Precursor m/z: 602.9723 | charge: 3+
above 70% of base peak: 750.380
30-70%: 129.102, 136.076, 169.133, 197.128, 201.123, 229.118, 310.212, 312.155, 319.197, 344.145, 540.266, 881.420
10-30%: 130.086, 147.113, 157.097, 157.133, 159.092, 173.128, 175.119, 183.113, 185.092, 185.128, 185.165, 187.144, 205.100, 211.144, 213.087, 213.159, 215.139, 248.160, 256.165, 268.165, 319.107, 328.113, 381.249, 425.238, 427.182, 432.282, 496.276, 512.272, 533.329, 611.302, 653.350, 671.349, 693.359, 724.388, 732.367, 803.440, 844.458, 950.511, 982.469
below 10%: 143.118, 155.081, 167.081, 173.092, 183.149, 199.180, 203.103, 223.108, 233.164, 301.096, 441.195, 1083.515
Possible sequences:
#1 IDDPVLATTMGC[Carbamidomethyl]TLATK 99%
Chemical formula: C76H131N19O27S2
Monoisotopic mass: 1805.8903 Da
Intensity explained: 77%
Bonds covered: 15 of 16
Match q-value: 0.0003
Observed mass: 1805.895 Da
Order not shown by the fragments: I1-D2
Peak labels: 129.102 is y1-H2O; 130.086 is y1-NH3; 147.113 is y1; 155.081 is AT-H2O internal; 157.133 is LA-CO internal; 169.133 is PV-CO internal; 173.092 is AT internal; 185.092 is DP-CO internal; 185.128 is LA internal; 185.165 is VL-CO internal; 187.144 is TL-CO internal; 197.128 is PV internal; 201.123 is a2; 203.103 is TT internal; 213.087 is DP internal; 213.159 is VL internal; 215.139 is TL internal; 229.118 is b2; 248.160 is y2; 301.096 is GC[Carbamidomethyl]T-H2O internal; 310.212 is PVL internal; 312.155 is DPV internal; 319.107 is GC[Carbamidomethyl]T internal; 319.197 is y3; 328.113 is DDP internal; 344.145 is b3; 381.249 is PVLA internal; 425.238 is DPVL internal; 427.182 is DDPV internal; 432.282 is y4; 441.195 is b4; 512.272 is a5; 533.329 is y5; 540.266 is b5; 653.350 is b6; 693.359 is y6; 724.388 is b7; 732.367 is y7-H2O; 750.380 is y7; 881.420 is y8; 982.469 is y9; 1083.515 is y10

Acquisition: Cleavage enzyme: trypsin. The spectra come from Q Exactive, and fragmentation was by HCD.